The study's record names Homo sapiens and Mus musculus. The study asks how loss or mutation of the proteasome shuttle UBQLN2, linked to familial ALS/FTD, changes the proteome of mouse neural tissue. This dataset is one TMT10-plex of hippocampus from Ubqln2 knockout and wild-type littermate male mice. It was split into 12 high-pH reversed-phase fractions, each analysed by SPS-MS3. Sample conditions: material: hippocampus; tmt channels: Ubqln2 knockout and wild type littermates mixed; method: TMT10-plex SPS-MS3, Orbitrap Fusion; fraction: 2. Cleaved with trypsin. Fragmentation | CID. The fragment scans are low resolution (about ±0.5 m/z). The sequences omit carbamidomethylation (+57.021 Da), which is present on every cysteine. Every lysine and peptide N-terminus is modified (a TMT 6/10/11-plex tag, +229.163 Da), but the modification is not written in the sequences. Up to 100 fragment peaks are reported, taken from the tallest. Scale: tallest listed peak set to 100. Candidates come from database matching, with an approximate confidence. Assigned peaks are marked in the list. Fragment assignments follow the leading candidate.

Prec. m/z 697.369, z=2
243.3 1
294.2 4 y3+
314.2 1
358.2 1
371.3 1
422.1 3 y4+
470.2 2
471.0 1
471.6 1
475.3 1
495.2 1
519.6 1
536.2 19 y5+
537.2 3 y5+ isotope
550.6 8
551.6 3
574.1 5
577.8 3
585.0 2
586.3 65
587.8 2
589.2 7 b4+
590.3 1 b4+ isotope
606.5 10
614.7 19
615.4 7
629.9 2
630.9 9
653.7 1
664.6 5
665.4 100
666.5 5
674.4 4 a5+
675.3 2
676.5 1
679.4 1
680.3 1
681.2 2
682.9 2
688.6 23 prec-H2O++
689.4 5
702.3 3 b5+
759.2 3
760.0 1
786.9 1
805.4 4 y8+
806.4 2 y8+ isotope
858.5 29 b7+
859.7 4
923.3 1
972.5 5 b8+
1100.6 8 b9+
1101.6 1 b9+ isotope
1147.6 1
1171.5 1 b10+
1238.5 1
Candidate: GSTNLGVNQAGF - secure, 99%
Modified residues: only the fixed ones; Molecular formula: C57[13C]4H97N16[15N]O20; Calculated monoisotopic mass: 1392.7200 Da; Explained intensity: 29%; Bonds covered: 6 of 11; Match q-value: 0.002; Precursor neutral mass: 1392.723 Da; Cleavage: one end was not made by the enzyme; Order not shown by the fragments: G1-N4, G6-V7, G11-F12